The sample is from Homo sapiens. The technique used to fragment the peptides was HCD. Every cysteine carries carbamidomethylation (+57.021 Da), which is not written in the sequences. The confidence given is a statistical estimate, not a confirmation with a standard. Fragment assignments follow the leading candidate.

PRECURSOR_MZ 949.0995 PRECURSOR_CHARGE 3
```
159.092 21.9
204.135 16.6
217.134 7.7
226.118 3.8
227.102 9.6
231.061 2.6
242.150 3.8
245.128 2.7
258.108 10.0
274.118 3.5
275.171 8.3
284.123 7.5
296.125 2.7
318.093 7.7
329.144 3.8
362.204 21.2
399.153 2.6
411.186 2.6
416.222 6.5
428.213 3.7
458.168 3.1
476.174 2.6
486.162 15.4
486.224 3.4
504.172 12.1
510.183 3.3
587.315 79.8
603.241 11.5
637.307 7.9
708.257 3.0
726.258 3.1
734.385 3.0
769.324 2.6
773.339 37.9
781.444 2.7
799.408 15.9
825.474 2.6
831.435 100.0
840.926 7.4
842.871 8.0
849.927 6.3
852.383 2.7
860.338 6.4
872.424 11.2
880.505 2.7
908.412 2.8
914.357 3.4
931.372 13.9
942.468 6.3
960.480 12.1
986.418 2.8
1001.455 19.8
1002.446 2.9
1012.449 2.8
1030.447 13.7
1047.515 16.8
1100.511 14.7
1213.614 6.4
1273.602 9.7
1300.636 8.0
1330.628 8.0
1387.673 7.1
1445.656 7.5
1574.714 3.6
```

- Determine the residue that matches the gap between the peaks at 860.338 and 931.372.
  The difference is 71.034, which corresponds to alanine (A), residue mass 71.037.

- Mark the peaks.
  y2 +GK 204.135; y3 +A 275.171; y4 +S 362.204; y6 +PQ 587.315; y7 +F 734.385; y8 +P 831.435; y8(2+) 416.222; y9 +E 960.480; y10 +S 1047.515; y12 +PE 1273.602; y12(2+) 637.307; y13 +G 1330.628; y14 +D 1445.656; b2 +DD 231.061; b3 +S 318.093; b4 +W 504.172; b5 +V 603.241; b7 +QE 860.338; b8 +A 931.372; b9 +V 1030.447; y9-H2O 942.468; y16-H2O(2+) 842.871; b4-H2O 486.162; b8-NH3 914.357; a4 476.174; internal PF-CO 217.134; internal PQ 226.118; internal PE 227.102; internal LQ 242.150; internal PF 245.128; internal QE 258.108; internal SW 274.118; internal GPE 284.123; internal QEA 329.144; internal EDGP 399.153; internal VQEA 428.213; internal LQED 486.224; immonium W 159.092

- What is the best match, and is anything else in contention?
  DDSWVQEAVLQEDGPESEPFPQSAGK
Assignment confidence: 99%

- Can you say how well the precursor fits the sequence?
  From the calculated m/z, 949.0981, an error of +1.4 ppm follows.

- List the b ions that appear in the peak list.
  b2, b3, b4, b5, b7, b8 and b9.

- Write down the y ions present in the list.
  y2, y3, y4, y6, y7, y8, y9, y10, y12, y13 and y14.

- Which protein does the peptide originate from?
  Zinc finger and SCAN domain-containing protein 2 (ZSCAN2, Q7Z7L9), residues 37 to 62.